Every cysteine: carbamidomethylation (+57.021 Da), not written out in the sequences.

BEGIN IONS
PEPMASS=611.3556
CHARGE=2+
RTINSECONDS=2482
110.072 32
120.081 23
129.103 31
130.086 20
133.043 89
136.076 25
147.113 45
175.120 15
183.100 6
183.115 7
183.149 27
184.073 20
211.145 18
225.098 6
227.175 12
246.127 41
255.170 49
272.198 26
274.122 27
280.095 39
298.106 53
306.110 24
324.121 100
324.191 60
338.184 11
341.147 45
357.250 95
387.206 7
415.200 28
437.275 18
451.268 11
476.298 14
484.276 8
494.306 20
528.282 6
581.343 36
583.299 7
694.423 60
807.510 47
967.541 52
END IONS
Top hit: [Acetyl]-VICILSHPIK 0.99
PTMs: acetylation on the N-terminus; Calculated monoisotopic mass: 1220.6951 Da; Protein: Rab GDP dissociation inhibitor beta (GDI2, P50395); Location: 300-309
Ions assigned: 110.072 imm. H, 129.103 y1-H2O, 130.086 y1-NH3, 133.043 imm. C(cam), 147.113 y1, 183.149 int PI-CO, 211.145 int PI, 225.098 int SH, 227.175 a2, 246.127 int IC-CO, 255.170 b2, 274.122 int IC, 338.184 int LSH, 357.250 y3, 387.206 a3, 415.200 b3, 451.268 int ILSH, 476.298 y4-H2O, 484.276 y8++, 494.306 y4, 528.282 b4, 581.343 y5, 694.423 y6, 807.510 y7, 967.541 y8

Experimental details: Organism of origin: Homo sapiens. Experimental condition: run type: fraction series; material: post-mortem brain tissue; clinical group: dementia; fraction: ERLIC fraction 04. Proteolysis: trypsin. Precursors were fragmented using HCD.